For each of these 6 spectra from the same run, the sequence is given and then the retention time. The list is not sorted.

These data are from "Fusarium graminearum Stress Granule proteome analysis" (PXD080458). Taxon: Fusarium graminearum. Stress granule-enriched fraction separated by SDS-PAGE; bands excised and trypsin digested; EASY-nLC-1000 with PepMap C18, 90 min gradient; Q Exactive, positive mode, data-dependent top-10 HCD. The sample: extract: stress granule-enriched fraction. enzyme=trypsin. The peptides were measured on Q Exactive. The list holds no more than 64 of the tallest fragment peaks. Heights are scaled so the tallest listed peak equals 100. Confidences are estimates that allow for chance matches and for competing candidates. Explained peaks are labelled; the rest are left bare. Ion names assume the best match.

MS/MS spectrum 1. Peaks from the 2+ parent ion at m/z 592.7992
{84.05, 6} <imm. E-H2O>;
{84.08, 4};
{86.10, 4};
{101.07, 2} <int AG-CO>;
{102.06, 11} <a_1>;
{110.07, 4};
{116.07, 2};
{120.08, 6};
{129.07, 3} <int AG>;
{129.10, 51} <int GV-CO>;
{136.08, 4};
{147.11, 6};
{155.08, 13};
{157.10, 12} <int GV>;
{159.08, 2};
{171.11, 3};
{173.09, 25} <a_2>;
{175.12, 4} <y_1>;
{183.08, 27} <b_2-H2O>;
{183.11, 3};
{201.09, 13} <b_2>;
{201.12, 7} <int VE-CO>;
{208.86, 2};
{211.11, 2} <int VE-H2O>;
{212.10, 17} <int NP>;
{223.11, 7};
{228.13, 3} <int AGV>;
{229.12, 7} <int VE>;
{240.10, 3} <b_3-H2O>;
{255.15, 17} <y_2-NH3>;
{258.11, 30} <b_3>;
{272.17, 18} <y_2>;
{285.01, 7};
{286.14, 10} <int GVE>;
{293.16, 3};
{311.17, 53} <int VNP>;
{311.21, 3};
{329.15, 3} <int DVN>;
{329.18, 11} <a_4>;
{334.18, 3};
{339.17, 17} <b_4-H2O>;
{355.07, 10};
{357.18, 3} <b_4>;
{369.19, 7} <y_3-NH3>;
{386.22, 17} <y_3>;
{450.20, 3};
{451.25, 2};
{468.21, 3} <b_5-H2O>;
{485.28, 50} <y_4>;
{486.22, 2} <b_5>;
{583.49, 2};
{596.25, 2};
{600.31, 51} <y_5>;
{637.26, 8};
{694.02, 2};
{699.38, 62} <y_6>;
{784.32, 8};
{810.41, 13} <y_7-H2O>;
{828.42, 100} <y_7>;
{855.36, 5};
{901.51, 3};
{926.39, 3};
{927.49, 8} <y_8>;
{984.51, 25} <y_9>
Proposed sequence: EAGVEVDVNPR - 0.99
Recorded at 27.8 min

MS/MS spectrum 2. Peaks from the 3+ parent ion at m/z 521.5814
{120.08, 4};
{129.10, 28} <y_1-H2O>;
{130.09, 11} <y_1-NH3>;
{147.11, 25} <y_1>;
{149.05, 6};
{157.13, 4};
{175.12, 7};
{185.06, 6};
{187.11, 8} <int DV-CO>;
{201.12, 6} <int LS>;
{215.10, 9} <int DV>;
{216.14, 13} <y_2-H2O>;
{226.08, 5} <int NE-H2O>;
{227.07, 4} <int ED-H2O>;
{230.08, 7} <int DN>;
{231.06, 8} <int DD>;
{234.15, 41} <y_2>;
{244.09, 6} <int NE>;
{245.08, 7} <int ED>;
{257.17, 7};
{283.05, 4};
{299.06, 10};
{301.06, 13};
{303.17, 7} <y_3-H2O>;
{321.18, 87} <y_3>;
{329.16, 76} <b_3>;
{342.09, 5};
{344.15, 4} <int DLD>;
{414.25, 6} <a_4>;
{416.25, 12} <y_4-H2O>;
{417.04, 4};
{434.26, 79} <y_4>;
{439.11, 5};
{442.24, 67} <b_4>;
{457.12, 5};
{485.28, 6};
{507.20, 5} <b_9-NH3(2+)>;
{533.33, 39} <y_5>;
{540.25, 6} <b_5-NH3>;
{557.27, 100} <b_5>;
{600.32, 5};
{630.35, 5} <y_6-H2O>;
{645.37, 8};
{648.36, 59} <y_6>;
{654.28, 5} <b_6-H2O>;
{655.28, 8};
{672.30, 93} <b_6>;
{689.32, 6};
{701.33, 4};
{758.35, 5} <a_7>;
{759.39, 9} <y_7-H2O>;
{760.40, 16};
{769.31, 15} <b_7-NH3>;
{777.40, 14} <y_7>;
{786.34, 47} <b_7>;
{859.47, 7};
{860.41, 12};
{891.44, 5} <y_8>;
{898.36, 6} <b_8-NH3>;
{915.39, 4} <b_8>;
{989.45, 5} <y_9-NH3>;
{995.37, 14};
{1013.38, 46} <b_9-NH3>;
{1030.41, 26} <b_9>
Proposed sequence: RGDLDDNEDVLSSK - 0.99
Recorded at 25.9 min

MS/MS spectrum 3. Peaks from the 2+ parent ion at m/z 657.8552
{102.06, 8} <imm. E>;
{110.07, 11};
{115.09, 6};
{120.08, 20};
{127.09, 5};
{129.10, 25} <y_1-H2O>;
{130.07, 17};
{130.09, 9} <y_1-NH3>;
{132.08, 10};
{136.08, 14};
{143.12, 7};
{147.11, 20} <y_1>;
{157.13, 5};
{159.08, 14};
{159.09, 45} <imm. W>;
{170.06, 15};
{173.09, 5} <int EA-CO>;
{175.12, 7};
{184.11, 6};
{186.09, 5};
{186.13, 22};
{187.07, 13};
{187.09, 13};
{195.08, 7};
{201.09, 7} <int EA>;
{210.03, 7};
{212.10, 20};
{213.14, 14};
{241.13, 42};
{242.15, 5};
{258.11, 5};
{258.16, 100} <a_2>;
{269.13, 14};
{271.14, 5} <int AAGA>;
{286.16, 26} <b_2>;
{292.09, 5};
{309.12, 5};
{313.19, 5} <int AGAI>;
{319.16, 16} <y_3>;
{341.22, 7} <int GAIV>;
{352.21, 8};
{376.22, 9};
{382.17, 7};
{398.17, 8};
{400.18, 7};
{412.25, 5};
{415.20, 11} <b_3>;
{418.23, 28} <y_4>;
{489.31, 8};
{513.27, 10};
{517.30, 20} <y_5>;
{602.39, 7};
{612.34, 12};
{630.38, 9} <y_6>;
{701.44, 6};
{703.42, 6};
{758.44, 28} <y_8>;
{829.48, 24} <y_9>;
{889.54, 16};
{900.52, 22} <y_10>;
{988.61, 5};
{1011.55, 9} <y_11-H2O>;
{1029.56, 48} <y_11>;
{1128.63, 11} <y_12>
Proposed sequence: WVEAAGAIVVGDK - 0.99
Looks chimeric with: NPNVSTVILGATK [z=2] - b_2 212.10, y_4 376.22, y_5 489.31, y_6 602.39, y_9 889.54, y_10 988.61
Recorded at 41.6 min

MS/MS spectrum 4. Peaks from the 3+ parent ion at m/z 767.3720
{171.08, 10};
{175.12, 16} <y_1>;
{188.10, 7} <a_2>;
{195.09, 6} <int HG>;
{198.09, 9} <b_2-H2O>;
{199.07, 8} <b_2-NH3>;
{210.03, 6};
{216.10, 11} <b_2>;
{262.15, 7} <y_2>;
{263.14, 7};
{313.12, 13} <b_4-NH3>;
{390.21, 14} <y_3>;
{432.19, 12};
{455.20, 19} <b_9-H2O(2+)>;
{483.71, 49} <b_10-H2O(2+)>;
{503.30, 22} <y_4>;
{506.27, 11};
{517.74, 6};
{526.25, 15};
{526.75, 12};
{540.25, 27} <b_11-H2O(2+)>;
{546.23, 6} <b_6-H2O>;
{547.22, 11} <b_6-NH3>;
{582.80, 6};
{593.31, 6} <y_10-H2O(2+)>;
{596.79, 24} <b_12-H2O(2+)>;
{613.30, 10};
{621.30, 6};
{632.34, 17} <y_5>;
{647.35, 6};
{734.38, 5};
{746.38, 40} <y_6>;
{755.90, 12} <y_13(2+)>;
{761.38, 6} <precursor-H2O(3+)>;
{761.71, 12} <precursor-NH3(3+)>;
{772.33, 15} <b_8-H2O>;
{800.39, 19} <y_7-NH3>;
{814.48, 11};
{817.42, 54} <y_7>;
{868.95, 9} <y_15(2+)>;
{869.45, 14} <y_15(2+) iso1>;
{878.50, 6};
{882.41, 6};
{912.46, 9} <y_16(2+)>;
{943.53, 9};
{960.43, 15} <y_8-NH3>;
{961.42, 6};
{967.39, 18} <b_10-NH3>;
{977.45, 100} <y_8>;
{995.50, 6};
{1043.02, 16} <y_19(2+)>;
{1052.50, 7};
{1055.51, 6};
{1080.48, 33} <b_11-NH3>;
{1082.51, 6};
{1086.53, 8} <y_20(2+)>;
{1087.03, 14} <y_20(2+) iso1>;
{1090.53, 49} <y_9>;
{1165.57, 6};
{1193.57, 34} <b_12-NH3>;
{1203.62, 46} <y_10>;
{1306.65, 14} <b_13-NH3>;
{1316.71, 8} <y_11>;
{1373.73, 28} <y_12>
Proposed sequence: QSGGFSPEHGILIC(cam)ANEIQSR - 0.99
Recorded at 44.0 min

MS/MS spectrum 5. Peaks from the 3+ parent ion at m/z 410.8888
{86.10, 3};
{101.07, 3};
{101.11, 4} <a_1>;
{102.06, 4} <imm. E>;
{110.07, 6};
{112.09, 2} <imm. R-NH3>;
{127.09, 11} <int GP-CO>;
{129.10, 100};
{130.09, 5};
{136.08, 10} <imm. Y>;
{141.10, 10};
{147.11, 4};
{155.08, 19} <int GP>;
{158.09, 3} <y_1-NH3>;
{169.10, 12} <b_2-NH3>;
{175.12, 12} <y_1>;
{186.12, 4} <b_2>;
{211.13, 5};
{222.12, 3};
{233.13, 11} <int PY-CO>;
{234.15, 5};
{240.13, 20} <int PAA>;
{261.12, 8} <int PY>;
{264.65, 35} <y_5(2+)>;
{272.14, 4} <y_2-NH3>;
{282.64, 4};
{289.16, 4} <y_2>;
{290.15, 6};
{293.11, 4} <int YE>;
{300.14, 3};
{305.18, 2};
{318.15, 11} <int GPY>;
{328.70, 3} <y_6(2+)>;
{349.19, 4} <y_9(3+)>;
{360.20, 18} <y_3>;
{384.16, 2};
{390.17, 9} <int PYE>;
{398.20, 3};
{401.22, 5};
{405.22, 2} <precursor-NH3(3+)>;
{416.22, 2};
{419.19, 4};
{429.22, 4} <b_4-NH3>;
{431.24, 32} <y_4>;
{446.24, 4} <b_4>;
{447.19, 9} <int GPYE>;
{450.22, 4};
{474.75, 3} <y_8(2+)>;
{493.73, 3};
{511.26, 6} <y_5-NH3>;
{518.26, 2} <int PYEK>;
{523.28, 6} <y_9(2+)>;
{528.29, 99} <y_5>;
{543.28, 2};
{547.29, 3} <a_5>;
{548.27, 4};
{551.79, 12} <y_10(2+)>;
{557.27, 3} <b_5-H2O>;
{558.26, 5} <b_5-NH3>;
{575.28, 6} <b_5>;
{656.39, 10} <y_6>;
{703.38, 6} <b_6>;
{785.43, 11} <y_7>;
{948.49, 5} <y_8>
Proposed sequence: KGPYEKPAANR - 0.90
Recorded at 9.5 min

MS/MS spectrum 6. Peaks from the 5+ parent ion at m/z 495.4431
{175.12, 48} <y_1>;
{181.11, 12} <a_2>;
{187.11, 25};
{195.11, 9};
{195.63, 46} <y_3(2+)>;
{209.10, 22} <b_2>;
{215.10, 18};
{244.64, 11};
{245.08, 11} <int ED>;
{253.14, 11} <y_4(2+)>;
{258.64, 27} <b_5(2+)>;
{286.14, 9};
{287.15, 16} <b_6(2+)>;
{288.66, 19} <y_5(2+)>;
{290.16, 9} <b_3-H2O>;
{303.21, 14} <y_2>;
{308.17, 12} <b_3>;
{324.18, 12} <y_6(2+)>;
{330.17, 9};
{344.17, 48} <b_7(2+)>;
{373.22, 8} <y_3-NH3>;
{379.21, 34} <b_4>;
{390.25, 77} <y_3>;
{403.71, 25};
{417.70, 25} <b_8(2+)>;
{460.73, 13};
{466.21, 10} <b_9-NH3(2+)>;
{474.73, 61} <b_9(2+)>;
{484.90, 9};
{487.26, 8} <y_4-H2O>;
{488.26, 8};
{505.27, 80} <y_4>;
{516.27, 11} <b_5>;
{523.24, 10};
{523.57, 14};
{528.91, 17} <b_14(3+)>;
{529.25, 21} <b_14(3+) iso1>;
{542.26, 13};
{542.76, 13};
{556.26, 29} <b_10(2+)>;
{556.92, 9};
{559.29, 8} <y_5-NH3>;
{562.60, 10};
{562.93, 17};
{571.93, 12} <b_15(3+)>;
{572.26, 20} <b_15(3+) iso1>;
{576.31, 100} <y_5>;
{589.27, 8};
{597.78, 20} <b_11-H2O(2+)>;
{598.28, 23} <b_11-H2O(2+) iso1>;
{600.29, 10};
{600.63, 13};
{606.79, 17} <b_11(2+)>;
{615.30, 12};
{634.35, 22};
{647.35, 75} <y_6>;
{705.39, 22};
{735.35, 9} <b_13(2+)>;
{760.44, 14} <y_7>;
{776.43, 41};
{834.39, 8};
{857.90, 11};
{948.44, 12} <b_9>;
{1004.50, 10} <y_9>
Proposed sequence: HAVAHGNFNYTKEDELAADSKR - 0.99
Looks chimeric with: DVAAGTLSTR [z=2] - b_2 215.10, b_3 286.14, y_6 634.35, y_7 705.39, y_8 776.43
Recorded at 22.4 min